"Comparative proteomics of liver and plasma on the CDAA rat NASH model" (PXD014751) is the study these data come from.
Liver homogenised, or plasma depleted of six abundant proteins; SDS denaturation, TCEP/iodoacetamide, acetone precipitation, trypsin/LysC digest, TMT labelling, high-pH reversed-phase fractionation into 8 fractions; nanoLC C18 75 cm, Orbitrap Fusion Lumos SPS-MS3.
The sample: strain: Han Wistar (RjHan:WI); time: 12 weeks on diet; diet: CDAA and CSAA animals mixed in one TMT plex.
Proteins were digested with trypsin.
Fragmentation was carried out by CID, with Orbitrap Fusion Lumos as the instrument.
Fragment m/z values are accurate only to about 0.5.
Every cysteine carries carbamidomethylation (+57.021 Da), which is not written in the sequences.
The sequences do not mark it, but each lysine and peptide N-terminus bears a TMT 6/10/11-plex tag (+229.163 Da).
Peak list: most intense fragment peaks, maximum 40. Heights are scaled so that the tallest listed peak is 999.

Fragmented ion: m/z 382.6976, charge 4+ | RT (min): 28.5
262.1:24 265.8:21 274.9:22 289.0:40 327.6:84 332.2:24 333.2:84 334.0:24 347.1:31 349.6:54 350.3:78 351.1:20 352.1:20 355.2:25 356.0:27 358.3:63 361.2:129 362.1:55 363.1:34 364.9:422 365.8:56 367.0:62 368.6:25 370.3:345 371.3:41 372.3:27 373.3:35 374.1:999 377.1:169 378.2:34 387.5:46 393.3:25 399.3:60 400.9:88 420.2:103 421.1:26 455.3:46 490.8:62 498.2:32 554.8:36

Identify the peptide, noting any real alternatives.
1) HGHHGPGAQSASR - 0.99

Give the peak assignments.
y2 (262.1); y3 (333.2); y4 (420.2); b8(3+) (327.6); b9(3+) (370.3); y4 M+1 (421.1)

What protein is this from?
dolichyl-diphosphooligosaccharide--protein glycotransferase (Stt3b, A0ABK0L9F4), residues 31 to 43 (shared; other genes: 1).

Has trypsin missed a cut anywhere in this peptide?
Zero missed sites.

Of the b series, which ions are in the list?
b8 and b9.

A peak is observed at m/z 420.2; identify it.
Peak m/z 420.2 -> y4: the last 4 residues (SASR), charge 1+.